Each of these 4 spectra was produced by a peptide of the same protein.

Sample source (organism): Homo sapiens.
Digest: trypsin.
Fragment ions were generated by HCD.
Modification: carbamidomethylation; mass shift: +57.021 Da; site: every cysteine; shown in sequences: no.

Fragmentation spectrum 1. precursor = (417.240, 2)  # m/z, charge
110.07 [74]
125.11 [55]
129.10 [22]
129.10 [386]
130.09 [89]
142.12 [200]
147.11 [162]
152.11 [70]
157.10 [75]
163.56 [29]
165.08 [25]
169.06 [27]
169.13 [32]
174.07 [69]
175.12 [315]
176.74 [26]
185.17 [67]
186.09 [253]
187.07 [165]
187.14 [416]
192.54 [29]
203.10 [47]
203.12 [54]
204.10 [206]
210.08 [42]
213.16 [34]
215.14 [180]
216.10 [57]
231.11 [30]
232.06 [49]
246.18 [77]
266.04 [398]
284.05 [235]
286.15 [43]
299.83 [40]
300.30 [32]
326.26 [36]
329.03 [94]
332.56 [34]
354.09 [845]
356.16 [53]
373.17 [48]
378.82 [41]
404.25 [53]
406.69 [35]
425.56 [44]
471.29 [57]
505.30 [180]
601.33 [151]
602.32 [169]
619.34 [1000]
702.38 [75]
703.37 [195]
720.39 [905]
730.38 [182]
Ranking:
  LTNTGTVK (very high, 99%)
Identified fragments:
y1-H2O	129.10
y1-NH3	130.09
y1	147.11
a2	187.14
b2	215.14
internal-TN	216.10
y2	246.18
y4	404.25
y5	505.30
y6-H2O	601.33
y6-NH3	602.32
y6	619.34
y7-H2O	702.38
y7-NH3	703.37
y7	720.39

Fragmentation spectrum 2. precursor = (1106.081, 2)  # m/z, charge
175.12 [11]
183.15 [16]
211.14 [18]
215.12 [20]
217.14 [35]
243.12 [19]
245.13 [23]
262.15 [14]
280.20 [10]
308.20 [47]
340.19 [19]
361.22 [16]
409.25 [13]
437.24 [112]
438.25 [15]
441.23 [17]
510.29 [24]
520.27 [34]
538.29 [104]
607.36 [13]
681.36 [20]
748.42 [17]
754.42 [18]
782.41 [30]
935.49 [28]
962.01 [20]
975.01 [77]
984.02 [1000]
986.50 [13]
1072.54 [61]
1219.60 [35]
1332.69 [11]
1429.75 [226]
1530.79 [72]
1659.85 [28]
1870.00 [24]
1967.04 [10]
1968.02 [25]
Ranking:
  MLPPLETPLFSGSAYFVVSR (very high, 99%)
Identified fragments:
y1	175.12
internal-LP-CO	183.15
internal-LP	211.14
a2	217.14
b2	245.13
y2	262.15
internal-LPP	308.20
internal-PLE	340.19
y3	361.22
internal-PPLE	437.24
internal-PLET	441.23
internal-PPLET	538.29
y5	607.36
b6	681.36
a7	754.42
b7	782.41
y17++	935.49
y18-H2O++	975.01
y18++	984.02
y10	1072.54
y11	1219.60
y12	1332.69
y13	1429.75
y14	1530.79
y15	1659.85
y18	1967.04

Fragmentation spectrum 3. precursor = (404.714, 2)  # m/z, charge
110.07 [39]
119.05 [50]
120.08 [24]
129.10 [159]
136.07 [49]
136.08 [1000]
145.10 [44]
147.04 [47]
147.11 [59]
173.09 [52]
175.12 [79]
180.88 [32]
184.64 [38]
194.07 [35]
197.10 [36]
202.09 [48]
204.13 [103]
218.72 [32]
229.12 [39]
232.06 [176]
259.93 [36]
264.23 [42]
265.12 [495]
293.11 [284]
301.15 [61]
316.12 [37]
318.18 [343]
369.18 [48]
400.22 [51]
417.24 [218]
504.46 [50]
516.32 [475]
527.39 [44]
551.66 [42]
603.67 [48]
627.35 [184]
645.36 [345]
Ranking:
  YEVVNGK (very high, 99%)
Identified fragments:
y1-H2O	129.10
imm. Y	136.08
y1	147.11
y2	204.13
internal-EV	229.12
a2	265.12
b2	293.11
y3-NH3	301.15
y3	318.18
y4-NH3	400.22
y4	417.24
y5	516.32
y6-H2O	627.35
y6	645.36

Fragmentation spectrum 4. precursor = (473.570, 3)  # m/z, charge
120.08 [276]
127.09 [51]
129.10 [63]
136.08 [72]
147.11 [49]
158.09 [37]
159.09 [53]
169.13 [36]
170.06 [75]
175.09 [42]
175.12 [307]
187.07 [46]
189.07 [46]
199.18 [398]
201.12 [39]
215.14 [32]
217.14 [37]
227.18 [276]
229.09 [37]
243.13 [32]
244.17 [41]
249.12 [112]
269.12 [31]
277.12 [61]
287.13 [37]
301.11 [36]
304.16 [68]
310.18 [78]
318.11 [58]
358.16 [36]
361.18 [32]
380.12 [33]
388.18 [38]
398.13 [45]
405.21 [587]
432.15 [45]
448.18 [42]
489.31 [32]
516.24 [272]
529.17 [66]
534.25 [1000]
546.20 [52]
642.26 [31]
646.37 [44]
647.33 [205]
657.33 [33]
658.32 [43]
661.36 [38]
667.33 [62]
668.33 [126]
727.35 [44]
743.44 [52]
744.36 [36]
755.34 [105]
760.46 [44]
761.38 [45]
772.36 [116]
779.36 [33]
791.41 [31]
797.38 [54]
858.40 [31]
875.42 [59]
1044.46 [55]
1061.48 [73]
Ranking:
  LLMGENNLETER (very high, 99%)
Identified fragments:
y1-NH3	158.09
y1	175.12
internal-GE	187.07
internal-MG	189.07
a2	199.18
internal-LE-CO	215.14
b2	227.18
internal-NN	229.09
internal-LE	243.13
y2-NH3	287.13
internal-GEN	301.11
y2	304.16
internal-MGE	318.11
y3-NH3	388.18
y3	405.21
internal-MGEN	432.15
y4-H2O	516.24
y4	534.25
y5	647.33
b6	658.32
y6-NH3	744.36
b7-NH3	755.34
y6	761.38
b7	772.36
y7-NH3	858.40
y7	875.42
y9-NH3	1044.46
y9	1061.48

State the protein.
Beta-1,3-galactosyl-O-glycosyl-glycoprotein beta-1,6-N-acetylglucosaminyltransferase (GCNT1, Q02742).

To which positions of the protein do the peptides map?
LLMGENNLETER (235-246), YEVVNGK (259-265), LTNTGTVK (266-273), MLPPLETPLFSGSAYFVVSR (274-293).

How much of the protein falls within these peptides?
Covered residues: 47/428 (11%).